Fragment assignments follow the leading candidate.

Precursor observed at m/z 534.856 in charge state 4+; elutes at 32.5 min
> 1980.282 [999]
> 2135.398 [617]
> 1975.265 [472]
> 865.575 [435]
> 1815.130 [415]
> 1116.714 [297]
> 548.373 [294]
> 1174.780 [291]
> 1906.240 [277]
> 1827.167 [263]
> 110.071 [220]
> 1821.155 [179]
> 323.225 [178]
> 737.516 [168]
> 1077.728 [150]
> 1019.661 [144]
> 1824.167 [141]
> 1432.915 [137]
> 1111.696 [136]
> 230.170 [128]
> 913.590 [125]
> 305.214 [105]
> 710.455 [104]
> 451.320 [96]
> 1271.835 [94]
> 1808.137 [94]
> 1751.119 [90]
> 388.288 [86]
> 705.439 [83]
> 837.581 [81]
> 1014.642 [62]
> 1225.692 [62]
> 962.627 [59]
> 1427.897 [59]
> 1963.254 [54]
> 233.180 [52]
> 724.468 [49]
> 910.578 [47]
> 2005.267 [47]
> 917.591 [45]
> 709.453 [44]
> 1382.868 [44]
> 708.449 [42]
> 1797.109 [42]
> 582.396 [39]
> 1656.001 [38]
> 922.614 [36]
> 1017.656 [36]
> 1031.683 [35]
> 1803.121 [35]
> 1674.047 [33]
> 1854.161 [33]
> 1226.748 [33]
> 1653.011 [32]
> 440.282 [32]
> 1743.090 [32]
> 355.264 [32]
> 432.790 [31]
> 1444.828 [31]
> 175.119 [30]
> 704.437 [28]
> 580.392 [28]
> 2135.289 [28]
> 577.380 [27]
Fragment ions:
m/z 451.320: y_1
m/z 548.373: y_2
m/z 1077.728: y_4
m/z 1174.780: y_5
m/z 1271.835: y_6
m/z 737.516: b_1
m/z 865.575: b_2
m/z 962.627: b_3
m/z 1382.868: y_7-NH3
m/z 837.581: a_2
m/z 724.468: int. PPPK(tmtpro)
m/z 305.214: whole tag
Plausible peptides:
1) (tmtpro)-K(tmtpro)QPPPK(tmtpro)PK(tmtpro) | 0.99
Modified residues: a TMTpro tag on the N-terminus, a TMTpro tag on K1, a TMTpro tag on K6 and a TMTpro tag on K8
Bond coverage: 6 of 7
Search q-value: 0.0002
Order not shown by the fragments: P5-K6

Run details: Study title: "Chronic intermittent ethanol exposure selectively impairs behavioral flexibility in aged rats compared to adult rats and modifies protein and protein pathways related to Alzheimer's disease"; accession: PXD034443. The sample analysed here came from Rattus norvegicus. Sample details: material: hippocampus; time: young adult (8 weeks old at start); tmt mix: ethanol gavage and water gavage rats; fraction: 23. The digestion used trypsin. These spectra were measured on Q Exactive HF.